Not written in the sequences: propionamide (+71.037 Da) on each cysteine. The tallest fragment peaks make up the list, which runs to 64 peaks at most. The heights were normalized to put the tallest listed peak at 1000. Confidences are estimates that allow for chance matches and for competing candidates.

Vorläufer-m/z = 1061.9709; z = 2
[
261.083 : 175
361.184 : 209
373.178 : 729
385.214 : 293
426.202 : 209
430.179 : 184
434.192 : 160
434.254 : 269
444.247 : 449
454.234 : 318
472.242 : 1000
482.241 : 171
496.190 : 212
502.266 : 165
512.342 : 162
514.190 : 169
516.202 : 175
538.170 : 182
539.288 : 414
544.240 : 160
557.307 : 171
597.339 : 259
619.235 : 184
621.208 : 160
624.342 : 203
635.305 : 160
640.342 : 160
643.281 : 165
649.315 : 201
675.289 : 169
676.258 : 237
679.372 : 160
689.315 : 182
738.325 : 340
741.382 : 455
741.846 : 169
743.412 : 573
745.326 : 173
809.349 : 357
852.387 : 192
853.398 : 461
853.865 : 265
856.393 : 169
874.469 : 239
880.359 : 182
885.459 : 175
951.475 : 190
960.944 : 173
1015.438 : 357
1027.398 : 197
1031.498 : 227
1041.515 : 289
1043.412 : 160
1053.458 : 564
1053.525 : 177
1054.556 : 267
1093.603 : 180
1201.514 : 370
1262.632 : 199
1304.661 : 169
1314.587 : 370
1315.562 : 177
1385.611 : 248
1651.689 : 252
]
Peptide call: DSLGVYCIDAYNETMTEK, probability 0.99
Theoretical neutral mass: 2121.9235 Da
Precursor mass error: +1.8 ppm
Matched intensity: 36%
Bonds covered: 9 of 17
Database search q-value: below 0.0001
Protein match: TRPM8 channel-associated factor 1 (TCAF1, Q9Y4C2)
Residues: 120-137
Order not fixed by the main ion series: D1-S2, L3-G4, D9-A10, E13-K18
Assignments:
738.325  y6
852.387  y7
1015.438  y8
1201.514  y10
1314.587  y11
1651.689  y13
960.944  y16++
373.178  b4
472.242  b5
635.305  b6
809.349  b7
1385.611  b12
454.234  b5-H2O
444.247  a5
1053.458  prec-NH3++

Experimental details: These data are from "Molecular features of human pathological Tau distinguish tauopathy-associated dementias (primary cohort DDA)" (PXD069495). The analysed material came from Homo sapiens. Proteolysis: trypsin. Note that the instrument was timsTOF Pro.